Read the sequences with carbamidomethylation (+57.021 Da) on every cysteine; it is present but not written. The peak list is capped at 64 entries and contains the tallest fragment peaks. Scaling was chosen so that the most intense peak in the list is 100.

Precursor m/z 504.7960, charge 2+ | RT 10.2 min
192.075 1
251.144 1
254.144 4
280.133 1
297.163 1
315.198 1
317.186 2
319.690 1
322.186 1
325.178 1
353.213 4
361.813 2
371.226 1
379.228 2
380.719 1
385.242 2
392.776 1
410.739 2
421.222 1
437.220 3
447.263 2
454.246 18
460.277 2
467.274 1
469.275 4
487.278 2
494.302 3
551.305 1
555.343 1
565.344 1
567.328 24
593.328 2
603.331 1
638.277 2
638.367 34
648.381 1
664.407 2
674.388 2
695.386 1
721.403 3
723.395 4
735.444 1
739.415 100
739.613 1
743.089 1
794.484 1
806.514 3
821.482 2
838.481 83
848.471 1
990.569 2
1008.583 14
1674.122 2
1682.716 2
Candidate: AVVTAIHAAR
Estimated confidence: almost certain, 99%
Mods: none
Precursor error: -10.1 ppm
Matched intensity: 84%
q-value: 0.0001
Observed mass: 1007.577 Da
Order taken from the database: A8-R10
Peak assignments:
192.075 1 ?
251.144 1 ?
254.144 4 ?
280.133 1 ?
297.163 1 ?
315.198 1 ?
317.186 2 y3
319.690 1 y6^2
322.186 1 internal AIH
325.178 1 ?
353.213 4 b4-H2O
361.813 2 ?
371.226 1 b4
379.228 2 ?
380.719 1 ?
385.242 2 internal VTAI
392.776 1 ?
410.739 2 y8-H2O^2
421.222 1 ?
437.220 3 y4-NH3
447.263 2 ?
454.246 18 y4
460.277 2 y9-H2O^2
467.274 1 ?
469.275 4 y9^2
487.278 2 ?
494.302 3 ?
551.305 1 ?
555.343 1 b6
565.344 1 ?
567.328 24 y5
593.328 2 ?
603.331 1 ?
638.277 2 ?
638.367 34 y6
648.381 1 ?
664.407 2 ?
674.388 2 b7-H2O
695.386 1 ?
721.403 3 y7-H2O
723.395 4 ?
735.444 1 ?
739.415 100 y7
739.613 1 ?
743.089 1 ?
794.484 1 ?
806.514 3 ?
821.482 2 ?
838.481 83 y8
848.471 1 ?
990.569 2 ?
1008.583 14 prec
1674.122 2 ?
1682.716 2 ?

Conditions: The sample comes from Periconia digitata. The sample: strain: Y3 (CNCM I-4278); material: mycelium. Cleaved with trypsin. Instrument: timsTOF Pro.